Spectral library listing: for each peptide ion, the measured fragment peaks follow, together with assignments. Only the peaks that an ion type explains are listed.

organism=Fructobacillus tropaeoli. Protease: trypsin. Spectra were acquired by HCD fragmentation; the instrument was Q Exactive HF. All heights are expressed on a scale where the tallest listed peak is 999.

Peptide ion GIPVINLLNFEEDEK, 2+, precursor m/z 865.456
1) 70.066  999 immonium P
2) 72.081  109 immonium V
3) 84.081  52 immonium K-17
4) 86.097  368 immonium L/I
5) 102.055  29 immonium E
6) 120.081  63 immonium F
7) 129.102  77 y1-18
8) 143.118  301 a2
9) 147.113  106 y1
10) 169.133  897 int. PV-28
11) 171.112  97 b2
12) 197.128  929 int. PV
13) 200.138  26 int. IN-28
14) 228.135  135 int. IN
15) 258.145  89 y2-18
16) 268.166  162 b3
17) 276.155  96 y2
18) 310.212  222 int. IPV
19) 339.239  35 a4
20) 341.218  85 int. INL
21) 367.235  165 b4
22) 391.178  67 y3
23) 424.255  214 int. PVIN
24) 452.324  32 a5
25) 480.314  28 b5
26) 520.221  56 y4
27) 537.337  103 int. PVINL
28) 631.258  23 y5-18
29) 649.271  42 y5
30) 796.333  26 y6
31) 910.383  25 y7
Posterior probability: 99%